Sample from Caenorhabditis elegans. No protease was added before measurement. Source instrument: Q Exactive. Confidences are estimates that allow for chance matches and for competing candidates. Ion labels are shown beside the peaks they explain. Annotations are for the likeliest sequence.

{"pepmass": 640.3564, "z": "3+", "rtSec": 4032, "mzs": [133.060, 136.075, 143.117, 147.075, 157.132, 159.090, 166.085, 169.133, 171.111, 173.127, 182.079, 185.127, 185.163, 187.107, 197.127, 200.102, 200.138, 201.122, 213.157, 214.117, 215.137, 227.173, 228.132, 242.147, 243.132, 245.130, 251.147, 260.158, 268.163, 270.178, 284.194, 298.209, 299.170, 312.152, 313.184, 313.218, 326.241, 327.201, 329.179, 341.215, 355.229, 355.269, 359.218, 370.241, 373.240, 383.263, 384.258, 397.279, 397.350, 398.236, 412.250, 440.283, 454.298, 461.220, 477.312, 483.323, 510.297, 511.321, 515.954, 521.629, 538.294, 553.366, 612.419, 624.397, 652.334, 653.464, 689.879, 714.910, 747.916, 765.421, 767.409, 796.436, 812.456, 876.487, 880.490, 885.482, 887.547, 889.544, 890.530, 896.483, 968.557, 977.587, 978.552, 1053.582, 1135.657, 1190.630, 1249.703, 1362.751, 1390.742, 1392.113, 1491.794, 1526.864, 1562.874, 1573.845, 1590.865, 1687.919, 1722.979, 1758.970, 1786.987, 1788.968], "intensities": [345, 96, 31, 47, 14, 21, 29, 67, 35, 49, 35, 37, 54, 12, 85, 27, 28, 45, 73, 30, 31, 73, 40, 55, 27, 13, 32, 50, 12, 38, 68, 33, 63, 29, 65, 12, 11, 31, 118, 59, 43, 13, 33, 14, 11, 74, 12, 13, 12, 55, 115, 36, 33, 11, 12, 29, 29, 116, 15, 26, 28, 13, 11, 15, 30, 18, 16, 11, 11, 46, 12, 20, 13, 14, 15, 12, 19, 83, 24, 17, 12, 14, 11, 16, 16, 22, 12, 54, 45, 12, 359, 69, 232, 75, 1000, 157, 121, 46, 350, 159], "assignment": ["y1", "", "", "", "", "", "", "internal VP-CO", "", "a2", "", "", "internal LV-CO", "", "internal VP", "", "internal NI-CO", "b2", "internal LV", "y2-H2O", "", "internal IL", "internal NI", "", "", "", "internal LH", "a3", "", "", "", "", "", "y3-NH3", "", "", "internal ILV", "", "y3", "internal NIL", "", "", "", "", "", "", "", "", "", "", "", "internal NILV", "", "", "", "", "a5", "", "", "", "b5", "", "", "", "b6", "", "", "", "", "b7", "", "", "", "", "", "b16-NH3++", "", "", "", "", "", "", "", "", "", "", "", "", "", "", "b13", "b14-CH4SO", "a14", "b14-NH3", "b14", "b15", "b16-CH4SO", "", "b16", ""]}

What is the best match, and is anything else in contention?
1. SLSLHNILVRPM[Oxidation]NVPVN 98%

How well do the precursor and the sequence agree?
From the calculated m/z, 640.3559, an error of +0.8 ppm follows.

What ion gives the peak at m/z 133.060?
At m/z 133.060 the ion is y1, which denotes the last residue (N), charge 1+.